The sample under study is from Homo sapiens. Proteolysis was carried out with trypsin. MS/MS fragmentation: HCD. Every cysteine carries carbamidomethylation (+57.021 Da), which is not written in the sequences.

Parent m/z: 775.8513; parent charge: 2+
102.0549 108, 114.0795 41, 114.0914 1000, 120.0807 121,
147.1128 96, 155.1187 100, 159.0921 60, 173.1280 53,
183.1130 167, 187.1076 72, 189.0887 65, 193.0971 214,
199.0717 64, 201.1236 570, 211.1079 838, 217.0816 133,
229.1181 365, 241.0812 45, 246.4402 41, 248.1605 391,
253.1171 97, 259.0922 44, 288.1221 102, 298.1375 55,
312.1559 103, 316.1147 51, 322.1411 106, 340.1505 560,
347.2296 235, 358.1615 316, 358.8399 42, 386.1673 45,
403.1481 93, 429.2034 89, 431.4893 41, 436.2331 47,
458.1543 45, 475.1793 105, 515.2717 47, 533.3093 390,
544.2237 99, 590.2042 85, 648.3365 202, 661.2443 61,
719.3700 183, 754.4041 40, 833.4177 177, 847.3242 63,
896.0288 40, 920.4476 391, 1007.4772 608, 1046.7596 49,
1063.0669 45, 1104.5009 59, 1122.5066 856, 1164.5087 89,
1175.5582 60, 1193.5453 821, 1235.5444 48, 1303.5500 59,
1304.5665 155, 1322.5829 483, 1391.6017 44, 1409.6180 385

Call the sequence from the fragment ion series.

Precursor: m/z 775.8513; charge: 2+; neutral mass: 1549.688 Da.

y ladder from the C-terminus, baseline water + proton = 19.018:
y1 147.1128: +128.0950 = K
y2 248.1605: +101.0477 = T
y3 347.2296: +99.0691 = V
y4 533.3093: +186.0797 = W
y5 648.3365: +115.0272 = D
y6 719.3700: +71.0335 = A
y7 833.4177: +114.0477 = N
y8 920.4476: +87.0299 = S
y9 1007.4772: +87.0296 = S
y10 1122.5066: +115.0294 = D
y11 1193.5453: +71.0387 = A
y12 1322.5829: +129.0376 = E
y13 1409.6180: +87.0351 = S
The whole peptide (MH+) lies 141.08 above the last y ion, matching V with the terminal +42.01

b-ion series, N-terminus onward, starting at 1.007 (a proton):
b2 229.1181: +228.1108 = a gap that could be D + L/I, or E + V, or M + P
b3 358.1615: +129.0434 = E
b4 429.2034: +71.0419 = A
b5 544.2237: +115.0203 = D
b ion 1303.5500: +759.3263 = a stretch of undetermined residues
From the final b ion to the whole peptide (MH+ minus water): 229.13 = a gap that could be K + T

[Acetyl]-VSEADSSNADWVTK matches; calculated mass 1549.690 Da.

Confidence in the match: 0.99
Peaks accounted for: y1 = 147.1128; y2 = 248.1605; y3 = 347.2296; y4 = 533.3093; y5 = 648.3365; y6 = 719.3700; y7 = 833.4177; y8 = 920.4476; y9 = 1007.4772; y10 = 1122.5066; y11 = 1193.5453; y12 = 1322.5829; y13 = 1409.6180; b2 = 229.1181; b3 = 358.1615; b4 = 429.2034; b5 = 544.2237; b12 = 1303.5500; y10-H2O = 1104.5009; y12-H2O = 1304.5665; y13-H2O = 1391.6017; b2-H2O = 211.1079; b3-H2O = 340.1505; a1 = 114.0914; a2 = 201.1236; int(SE-CO) = 189.0887; int(SE-H2O) = 199.0717; int(SE) = 217.0816; int(EAD) = 316.1147; int(SEAD) = 403.1481; immonium E = 102.0549; immonium W = 159.0921